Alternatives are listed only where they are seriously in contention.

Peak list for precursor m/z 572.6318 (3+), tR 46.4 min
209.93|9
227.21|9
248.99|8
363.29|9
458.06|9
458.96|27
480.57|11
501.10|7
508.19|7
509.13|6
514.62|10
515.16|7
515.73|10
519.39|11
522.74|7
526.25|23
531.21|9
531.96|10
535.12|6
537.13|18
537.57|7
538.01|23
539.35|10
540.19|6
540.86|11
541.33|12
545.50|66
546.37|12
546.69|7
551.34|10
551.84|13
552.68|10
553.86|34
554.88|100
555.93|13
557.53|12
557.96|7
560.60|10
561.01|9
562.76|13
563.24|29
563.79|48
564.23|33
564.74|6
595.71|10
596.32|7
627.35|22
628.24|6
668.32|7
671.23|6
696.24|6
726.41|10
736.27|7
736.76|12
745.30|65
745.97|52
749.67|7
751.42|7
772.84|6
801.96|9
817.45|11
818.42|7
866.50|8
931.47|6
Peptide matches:
#1 ILADKAC[+57.0215]AFVTYTSR 99%
Mods: carbamidomethylation on C7 | Calculated mass: 1714.8712 Da | Mass error: +1.4 ppm | Matched intensity: 26% | Backbone bonds with an ion: 7 of 14 | Observed mass: 1714.874 Da | Order not fixed by the main ion series: A3-K5, A6-F9, T13-R15
Assignments: b2 (227.21), y3 (363.29), y4-18 (508.19), y4 (526.25), y14^3+ (535.12), b5 (541.33), b10^2+ (545.50), b11^2+ (595.71), y5 (627.35), y5 13C (628.24), y6 (726.41), y13^2+ (745.30), y14^2+ (801.96)

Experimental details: Derived from Arabidopsis thaliana. The protein sample was treated with trypsin for digestion. The spectra come from Orbitrap Fusion, and fragmentation was by CID. Fragment m/z values are accurate only to about 0.5.